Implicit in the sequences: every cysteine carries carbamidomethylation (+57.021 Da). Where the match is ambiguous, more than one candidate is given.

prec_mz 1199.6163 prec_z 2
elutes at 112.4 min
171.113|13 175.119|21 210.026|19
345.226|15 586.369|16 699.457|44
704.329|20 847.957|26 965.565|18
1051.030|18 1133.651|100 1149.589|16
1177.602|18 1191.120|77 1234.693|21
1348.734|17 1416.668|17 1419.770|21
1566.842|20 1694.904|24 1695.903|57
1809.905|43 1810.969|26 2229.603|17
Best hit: TPVGSFN(+0.98)GAFANTPAHELGAIAVR - almost certain, 99%
Modifications: deamidation on N7 | Chemical formula: C107H164N30O33 | Share of listed intensity explained: 58% | Bond coverage: 12 of 23 | Measured neutral mass: 2397.218 Da
Assigned peaks:
* 171.113 = a2
* 175.119 = y1
* 345.226 = y3
* 586.369 = y6
* 699.457 = y7
* 704.329 = b7
* 847.957 = y17++
* 965.565 = y9
* 1051.030 = y21++
* 1133.651 = y11
* 1234.693 = y12
* 1348.734 = y13
* 1419.770 = y14
* 1566.842 = y15
* 1694.904 = y17

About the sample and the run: The peptides result from digestion with trypsin. Instrument: Q Exactive.